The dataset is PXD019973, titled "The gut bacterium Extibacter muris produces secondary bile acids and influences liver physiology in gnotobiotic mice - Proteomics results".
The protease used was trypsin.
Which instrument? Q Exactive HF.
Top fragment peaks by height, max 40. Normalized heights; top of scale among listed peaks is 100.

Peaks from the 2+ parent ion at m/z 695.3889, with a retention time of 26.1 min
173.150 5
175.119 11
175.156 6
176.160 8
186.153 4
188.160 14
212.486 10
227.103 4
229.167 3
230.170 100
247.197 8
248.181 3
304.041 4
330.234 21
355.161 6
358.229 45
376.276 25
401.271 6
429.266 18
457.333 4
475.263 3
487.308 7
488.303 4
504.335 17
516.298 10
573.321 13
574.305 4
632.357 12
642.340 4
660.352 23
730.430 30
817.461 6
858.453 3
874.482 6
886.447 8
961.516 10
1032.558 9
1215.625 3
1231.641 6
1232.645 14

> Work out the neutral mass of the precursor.
(m/z − 1.00728) × 2 = 1388.763 Da.

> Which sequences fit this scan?
[TMT6plex]-QASGSPEQK[TMT6plex]
Certainty: 99%

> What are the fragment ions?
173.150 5 n/a
175.119 11 n/a
175.156 6 n/a
176.160 8 n/a
186.153 4 n/a
188.160 14 n/a
212.486 10 n/a
227.103 4 int PE
229.167 3 n/a
230.170 100 whole tag
247.197 8 n/a
248.181 3 n/a
304.041 4 n/a
330.234 21 a1+
355.161 6 int PEQ
358.229 45 b1+
376.276 25 y1+
401.271 6 a2+
429.266 18 b2+
457.333 4 n/a
475.263 3 n/a
487.308 7 y2-NH3+
488.303 4 a3+
504.335 17 y2+
516.298 10 b3+
573.321 13 b4+
574.305 4 n/a
632.357 12 a5+
642.340 4 b5-H2O+
660.352 23 b5+
730.430 30 y4+
817.461 6 y5+
858.453 3 a7+
874.482 6 y6+
886.447 8 b7+
961.516 10 y7+
1032.558 9 y8+
1215.625 3 n/a
1231.641 6 n/a
1232.645 14 n/a

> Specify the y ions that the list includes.
y1, y2, y4, y5, y6, y7 and y8.

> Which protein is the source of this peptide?
Leucine-rich repeat flightless-interacting protein 1 (Lrrfip1, Q3UZ39), residues 601 to 609.

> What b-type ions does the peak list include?
b1, b2, b3, b4, b5 and b7.

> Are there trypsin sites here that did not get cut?
No site was missed.